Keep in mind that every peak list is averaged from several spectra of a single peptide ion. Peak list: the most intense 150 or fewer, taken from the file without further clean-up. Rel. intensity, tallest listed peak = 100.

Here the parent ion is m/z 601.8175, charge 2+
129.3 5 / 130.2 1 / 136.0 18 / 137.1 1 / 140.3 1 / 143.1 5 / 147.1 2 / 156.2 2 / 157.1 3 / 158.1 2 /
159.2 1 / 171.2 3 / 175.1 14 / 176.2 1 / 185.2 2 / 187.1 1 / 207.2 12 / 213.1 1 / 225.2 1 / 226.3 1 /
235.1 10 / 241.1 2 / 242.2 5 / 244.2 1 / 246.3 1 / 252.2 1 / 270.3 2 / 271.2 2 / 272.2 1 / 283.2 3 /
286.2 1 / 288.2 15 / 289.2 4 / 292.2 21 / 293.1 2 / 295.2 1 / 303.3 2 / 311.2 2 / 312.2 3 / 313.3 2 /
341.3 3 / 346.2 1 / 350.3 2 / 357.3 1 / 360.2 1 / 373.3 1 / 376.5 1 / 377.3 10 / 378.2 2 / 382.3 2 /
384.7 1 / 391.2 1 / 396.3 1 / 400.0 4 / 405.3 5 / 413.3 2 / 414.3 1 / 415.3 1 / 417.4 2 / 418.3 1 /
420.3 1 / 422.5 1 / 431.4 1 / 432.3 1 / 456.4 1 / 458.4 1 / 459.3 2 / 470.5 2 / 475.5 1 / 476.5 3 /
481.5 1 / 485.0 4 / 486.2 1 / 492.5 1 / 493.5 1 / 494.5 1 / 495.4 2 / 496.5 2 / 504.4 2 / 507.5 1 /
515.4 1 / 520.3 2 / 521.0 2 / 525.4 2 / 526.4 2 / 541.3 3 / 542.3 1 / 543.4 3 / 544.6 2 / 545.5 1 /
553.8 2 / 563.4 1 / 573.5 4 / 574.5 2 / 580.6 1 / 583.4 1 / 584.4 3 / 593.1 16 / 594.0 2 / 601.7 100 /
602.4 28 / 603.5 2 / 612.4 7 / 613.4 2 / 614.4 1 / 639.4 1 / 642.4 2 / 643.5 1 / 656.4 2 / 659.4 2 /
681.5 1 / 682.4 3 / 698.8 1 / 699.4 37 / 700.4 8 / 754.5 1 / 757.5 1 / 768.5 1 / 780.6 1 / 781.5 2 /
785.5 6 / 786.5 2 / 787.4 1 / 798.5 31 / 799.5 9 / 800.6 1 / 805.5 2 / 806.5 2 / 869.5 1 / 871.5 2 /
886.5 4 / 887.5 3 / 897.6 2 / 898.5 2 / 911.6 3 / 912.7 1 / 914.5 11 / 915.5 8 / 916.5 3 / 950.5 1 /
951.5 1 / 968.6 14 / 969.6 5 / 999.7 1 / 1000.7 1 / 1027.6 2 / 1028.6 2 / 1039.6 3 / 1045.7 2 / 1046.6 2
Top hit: YAGLVSAQTHR 99%
Modified residues: none
Chemical formula: C52H83N17O16
Bonds covered: 10 of 10
Residues whose order the peaks leave open: none
Peak assignments: 157.1 y1-H2O | 175.1 y1 | 207.2 a2 | 235.1 b2 | 292.2 b3 | 295.2 y2-NH3 | 312.2 y2 | 377.3 a4 | 400.0 y7²⁺ | 405.3 b4 | 413.3 y3 | 485.0 y9²⁺ | 504.4 b5 | 541.3 y4 | 542.3 y4 13C | 573.5 b6-H2O | 593.1 prec-H2O²⁺ | 612.4 y5 | 613.4 y5 13C | 682.4 y6-NH3 | 699.4 y6 | 700.4 y6 13C | 798.5 y7 | 799.5 y7 13C | 911.6 y8 | 912.7 y8 13C | 968.6 y9 | 969.6 y9 13C | 1028.6 b10 | 1039.6 y10

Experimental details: Sample: Zea mays. Fragmented using HCD. Fragments were measured at unit resolution, so match them within 0.5 m/z.